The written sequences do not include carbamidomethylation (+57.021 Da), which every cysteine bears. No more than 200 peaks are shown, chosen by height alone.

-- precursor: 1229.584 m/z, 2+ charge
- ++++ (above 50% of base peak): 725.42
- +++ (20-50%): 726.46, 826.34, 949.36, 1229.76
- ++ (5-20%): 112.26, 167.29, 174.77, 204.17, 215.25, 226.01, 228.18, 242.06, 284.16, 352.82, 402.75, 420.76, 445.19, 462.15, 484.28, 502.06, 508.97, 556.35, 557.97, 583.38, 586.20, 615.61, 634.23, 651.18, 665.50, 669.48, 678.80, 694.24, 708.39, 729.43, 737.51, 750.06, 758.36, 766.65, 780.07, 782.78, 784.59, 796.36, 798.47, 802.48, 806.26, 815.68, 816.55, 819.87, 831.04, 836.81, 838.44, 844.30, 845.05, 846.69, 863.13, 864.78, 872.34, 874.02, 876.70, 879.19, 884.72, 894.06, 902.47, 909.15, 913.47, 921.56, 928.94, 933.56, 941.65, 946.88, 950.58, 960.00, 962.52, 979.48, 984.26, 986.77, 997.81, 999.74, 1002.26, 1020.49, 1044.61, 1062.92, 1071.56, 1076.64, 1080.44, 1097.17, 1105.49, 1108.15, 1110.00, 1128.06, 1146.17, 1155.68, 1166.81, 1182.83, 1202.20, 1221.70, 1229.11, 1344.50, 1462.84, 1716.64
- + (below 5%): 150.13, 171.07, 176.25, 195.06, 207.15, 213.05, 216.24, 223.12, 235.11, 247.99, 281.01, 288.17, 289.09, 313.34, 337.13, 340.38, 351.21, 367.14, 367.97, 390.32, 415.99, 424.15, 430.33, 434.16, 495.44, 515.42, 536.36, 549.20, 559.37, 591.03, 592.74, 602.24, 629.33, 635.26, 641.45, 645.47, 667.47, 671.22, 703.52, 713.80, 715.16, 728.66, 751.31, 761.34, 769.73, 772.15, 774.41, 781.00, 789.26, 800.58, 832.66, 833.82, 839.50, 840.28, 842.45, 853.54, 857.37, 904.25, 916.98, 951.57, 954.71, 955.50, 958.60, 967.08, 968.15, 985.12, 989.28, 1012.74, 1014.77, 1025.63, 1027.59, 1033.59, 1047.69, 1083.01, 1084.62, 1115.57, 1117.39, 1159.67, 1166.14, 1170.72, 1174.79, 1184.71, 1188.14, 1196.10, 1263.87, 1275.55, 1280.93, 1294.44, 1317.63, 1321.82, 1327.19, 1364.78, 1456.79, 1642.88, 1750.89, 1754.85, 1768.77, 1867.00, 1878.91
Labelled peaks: b3-H2O at 284.16, y2 at 288.17, b5 at 430.33, b7-H2O at 556.35, y6-NH3 at 708.39, y6 at 725.42, y6 iso1 at 726.46, b9-H2O at 798.47, b9 at 816.55, y7 at 826.34, y8 at 955.50, b11 at 1002.26, y10 at 1155.68, y13 at 1456.79, y15 at 1642.88, y16-NH3 at 1754.85, y17-H2O at 1867.00
Possible sequences:
1. DSVAGGSIESVEATEAETPPENLR, 0.90
Share of listed intensity explained: 18% | Order not shown by the fragments: D1-G5, G6-E9, S10-V11, E12-T14, E15-A16, P19-N22, L23-R24

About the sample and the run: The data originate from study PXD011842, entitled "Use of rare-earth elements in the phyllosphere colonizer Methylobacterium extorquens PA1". The material is from Methylorubrum extorquens PA1. Recorded for this sample: strain: PA1; material: bacterial cells; setting: in planta (Arabidopsis thaliana phyllosphere). The protease used was trypsin. Acquisition details: instrument Orbitrap Fusion, fragmentation HCD. MS2 resolution: low (0.5 m/z tolerance).